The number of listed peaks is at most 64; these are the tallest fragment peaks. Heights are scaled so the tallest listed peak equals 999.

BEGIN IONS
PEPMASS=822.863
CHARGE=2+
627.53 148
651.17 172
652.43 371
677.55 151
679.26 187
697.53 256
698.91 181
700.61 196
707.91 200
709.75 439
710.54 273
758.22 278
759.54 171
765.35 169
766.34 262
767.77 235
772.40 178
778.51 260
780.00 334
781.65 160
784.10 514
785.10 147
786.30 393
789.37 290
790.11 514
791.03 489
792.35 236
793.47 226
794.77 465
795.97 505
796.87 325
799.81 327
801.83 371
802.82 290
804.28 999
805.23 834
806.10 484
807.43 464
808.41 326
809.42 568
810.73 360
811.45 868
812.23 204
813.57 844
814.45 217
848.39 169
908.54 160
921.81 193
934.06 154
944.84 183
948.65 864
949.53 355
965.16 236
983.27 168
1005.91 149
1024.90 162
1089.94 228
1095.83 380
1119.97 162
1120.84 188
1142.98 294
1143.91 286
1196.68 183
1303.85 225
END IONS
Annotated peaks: 948.65 (y_8), 1095.83 (y_9), 697.53 (b_5), 794.77 (b_6), 908.54 (b_7), 949.53 (y_8 iso1)
Leading candidate: YEQEFPNEANEFK
Match confidence: 0.90
Molecular formula: C74H101N17O26
Calculated monoisotopic mass: 1643.7104 Da
Order taken from the database: Y1-E4, E8-K13

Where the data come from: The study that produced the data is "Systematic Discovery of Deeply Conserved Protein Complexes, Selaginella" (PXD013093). Origin (species): Selaginella moellendorffii. Conditions of this sample: run type: fraction series; material: green tissue; extract: native protein extract, size exclusion chromatography; fraction: SEC fraction 05. The protein sample was treated with trypsin for digestion. Spectrometer: Orbitrap Fusion Lumos. Fragment m/z values are accurate only to about 0.5.